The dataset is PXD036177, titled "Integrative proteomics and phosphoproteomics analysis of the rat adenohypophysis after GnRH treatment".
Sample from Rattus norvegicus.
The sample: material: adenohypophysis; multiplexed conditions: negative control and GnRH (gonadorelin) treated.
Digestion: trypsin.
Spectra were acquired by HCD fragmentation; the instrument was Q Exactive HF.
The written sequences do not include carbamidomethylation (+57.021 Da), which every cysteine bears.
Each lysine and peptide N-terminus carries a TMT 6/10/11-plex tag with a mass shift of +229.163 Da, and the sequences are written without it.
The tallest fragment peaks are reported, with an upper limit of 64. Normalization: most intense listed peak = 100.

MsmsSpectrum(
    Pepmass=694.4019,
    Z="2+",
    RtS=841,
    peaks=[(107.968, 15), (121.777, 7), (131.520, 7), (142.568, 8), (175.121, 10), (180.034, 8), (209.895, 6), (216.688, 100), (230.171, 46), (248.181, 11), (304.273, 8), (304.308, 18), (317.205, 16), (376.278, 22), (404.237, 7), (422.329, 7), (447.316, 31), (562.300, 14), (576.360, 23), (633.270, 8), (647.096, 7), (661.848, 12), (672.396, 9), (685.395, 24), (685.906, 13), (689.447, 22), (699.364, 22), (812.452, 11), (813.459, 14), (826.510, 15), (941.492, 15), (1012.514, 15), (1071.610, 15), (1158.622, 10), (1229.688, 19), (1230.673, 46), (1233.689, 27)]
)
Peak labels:
  376.278 y1
  447.316 y2
  576.360 y3
  689.447 y4
  826.510 y5
  1071.610 y8
  317.205 b1
  404.237 b2
  562.300 b4
  699.364 b5
  812.452 b6
  941.492 b7
  1012.514 b8
  685.395 precursor-18^2+
  685.906 precursor-17^2+
  230.171 whole tag
Proposed peptides:
#1 SSGTHLEAK, probability 99%
Modifications: only the fixed ones; Elemental formula: C54[13C]8H104N14[15N]2O19; Precursor mass error: +1.4 ppm; Share of listed intensity explained: 47%; From protein: Voltage-gated monoatomic cation channel TMEM109 (Tmem109, Q6AYQ4); Position in protein: 207-215; Protein's organism: Rattus norvegicus; Precursor neutral mass: 1386.789 Da